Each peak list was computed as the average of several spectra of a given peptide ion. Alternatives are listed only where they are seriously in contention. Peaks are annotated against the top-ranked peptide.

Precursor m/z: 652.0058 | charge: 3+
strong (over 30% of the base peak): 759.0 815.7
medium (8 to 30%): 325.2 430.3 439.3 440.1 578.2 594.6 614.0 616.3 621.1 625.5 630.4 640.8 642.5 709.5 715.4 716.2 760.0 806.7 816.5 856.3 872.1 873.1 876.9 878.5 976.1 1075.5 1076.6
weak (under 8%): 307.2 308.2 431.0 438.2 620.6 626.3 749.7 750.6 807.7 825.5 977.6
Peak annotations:
307.2	b3-H2O
325.2	b3
438.2	b4
594.6	y9^2
709.5	y5
715.4	y11^2
759.0	y12^2
815.7	y13^2
872.1	y14^2
977.6	b9-H2O
Putative peptide: NPLLSLENNHIYEELR (90%)
Modifications: none; Intensity explained: 43%; Backbone bonds with an ion: 6 of 15; Protein: Myosin-51 (myo51, O74805); Protein positions: 1443-1458; Species: Schizosaccharomyces pombe

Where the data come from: Source species: Schizosaccharomyces pombe. Frag. method: CID. MS2 resolution: low (0.5 m/z tolerance).